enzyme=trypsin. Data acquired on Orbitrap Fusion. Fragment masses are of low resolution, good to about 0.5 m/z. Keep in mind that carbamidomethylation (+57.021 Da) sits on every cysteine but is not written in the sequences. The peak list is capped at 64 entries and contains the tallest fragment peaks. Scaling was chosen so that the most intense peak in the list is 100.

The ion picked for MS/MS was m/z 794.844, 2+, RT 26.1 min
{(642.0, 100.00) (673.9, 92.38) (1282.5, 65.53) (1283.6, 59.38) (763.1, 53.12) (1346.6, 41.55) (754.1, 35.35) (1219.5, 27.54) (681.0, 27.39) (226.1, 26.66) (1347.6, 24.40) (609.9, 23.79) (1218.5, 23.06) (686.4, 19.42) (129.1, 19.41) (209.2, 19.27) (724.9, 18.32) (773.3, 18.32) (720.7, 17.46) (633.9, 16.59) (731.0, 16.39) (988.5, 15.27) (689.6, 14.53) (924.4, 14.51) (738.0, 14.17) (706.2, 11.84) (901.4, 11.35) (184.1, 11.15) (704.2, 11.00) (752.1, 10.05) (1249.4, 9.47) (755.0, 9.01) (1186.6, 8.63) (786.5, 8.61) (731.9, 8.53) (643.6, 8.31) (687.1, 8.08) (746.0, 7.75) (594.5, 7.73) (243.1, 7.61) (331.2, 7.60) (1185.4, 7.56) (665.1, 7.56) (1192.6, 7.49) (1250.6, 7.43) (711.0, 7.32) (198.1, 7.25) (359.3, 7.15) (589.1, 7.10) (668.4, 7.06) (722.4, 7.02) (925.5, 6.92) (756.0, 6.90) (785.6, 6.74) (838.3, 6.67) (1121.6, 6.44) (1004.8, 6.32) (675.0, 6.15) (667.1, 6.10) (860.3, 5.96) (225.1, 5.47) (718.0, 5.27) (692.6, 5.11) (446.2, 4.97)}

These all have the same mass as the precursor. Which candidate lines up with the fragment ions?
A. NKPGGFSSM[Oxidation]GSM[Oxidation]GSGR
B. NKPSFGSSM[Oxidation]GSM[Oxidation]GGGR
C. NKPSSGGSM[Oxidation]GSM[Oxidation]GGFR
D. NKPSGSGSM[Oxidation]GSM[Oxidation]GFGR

Candidate A.

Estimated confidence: 0.99
Explained peaks: 225.1 -> b2-18; 226.1 -> b2-17; 243.1 -> b2; 359.3 -> y4-17; 667.1 -> y7; 673.9 -> y14(2+); 738.0 -> y15(2+); 901.4 -> y9; 988.5 -> y10; 1185.4 -> a12; 1192.6 -> y12; 1249.4 -> y13; 1250.6 -> y13+i; 1346.6 -> y14; 1347.6 -> y14+i